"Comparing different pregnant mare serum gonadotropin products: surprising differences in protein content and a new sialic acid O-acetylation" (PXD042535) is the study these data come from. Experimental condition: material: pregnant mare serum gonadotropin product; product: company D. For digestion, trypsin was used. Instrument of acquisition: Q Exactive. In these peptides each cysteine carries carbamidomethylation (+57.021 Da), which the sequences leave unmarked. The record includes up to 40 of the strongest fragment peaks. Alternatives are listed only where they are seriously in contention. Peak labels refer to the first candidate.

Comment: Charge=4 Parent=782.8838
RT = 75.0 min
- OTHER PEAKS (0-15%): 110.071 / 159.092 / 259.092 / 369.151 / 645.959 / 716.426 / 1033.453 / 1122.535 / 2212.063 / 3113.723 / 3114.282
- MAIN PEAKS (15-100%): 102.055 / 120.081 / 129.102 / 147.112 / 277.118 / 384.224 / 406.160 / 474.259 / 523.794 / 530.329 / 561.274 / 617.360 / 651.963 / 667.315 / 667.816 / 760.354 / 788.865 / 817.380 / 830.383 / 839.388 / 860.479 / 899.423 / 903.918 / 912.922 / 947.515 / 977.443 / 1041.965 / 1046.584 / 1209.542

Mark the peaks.
147.112 -> y1, 530.329 -> y5, 617.360 -> y6, 716.426 -> y7, 860.479 -> y9, 947.515 -> y10, 474.259 -> y10 2+, 1046.584 -> y11, 523.794 -> y11 2+, 369.151 -> b4, 561.274 -> b11 2+, 667.315 -> b13 2+, 760.354 -> b14 2+, 788.865 -> b15 2+, 839.388 -> b16 2+, 912.922 -> b17 2+, 977.443 -> b18 2+, 651.963 -> b18 3+, 1041.965 -> b19 2+, 129.102 -> y1-H2O, 830.383 -> b16-H2O 2+, 903.918 -> b17-H2O 2+, 1033.453 -> b19-NH3 2+, 259.092 -> internal EE, 277.118 -> internal FE, 384.224 -> internal PGTK, 406.160 -> internal FEE, 102.055 -> immonium E, 110.071 -> immonium H, 120.081 -> immonium F, 159.092 -> immonium W, 667.816 -> b13 2+ isotope

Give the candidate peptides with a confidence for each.
  SSGHGNTRPINPDWGTFEEVSGSVSPGTKK - firm